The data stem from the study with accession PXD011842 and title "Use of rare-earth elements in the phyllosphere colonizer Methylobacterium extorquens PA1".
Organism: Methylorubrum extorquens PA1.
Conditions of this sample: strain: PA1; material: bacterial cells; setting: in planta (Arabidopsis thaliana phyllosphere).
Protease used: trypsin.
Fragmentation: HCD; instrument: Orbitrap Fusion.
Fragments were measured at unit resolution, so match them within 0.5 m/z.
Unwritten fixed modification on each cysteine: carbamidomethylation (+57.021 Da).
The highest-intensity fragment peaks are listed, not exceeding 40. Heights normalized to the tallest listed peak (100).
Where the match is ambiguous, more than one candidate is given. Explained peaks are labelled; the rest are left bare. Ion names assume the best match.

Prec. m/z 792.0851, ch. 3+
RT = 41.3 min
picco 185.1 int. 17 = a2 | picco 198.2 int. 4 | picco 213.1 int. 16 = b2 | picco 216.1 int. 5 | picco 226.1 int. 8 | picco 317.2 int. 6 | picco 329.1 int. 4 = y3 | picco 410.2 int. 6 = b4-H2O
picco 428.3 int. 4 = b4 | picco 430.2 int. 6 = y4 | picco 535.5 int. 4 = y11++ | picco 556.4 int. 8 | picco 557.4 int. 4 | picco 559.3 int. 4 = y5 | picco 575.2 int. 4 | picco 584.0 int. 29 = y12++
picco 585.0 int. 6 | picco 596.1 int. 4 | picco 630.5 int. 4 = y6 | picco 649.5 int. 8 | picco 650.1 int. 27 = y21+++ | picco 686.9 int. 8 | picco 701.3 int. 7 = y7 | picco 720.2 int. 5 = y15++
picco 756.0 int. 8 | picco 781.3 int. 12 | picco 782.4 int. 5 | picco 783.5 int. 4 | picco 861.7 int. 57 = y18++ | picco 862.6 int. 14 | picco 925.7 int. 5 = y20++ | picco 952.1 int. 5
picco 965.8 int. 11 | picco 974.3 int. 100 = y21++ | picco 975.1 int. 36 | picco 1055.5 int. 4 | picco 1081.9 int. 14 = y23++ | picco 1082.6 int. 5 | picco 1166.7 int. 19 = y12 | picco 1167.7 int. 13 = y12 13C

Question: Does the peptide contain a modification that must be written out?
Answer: The answer is no.

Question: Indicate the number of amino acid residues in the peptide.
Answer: Number of residues: 25.

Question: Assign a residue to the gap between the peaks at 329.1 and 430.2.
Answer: Delta = 101.1; match: threonine (T) (residue mass 101.0).

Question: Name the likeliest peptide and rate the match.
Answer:
1. VLSQPGAPDASGKPPATVAAETPGR - 0.99

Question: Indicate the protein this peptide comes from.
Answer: Putative peptidoglycan-binding LysM (TK0001_0459, A0A2N9AIC0), residues 204 to 228 (not unique: other genes encoding it, 1).

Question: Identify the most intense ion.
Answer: What appears at m/z 974.3 is y21++, namely the last 21 residues (PGAPDASGKPPATVAAETPGR), charge 2+.

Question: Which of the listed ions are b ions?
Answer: b2 and b4.

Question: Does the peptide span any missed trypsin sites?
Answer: No.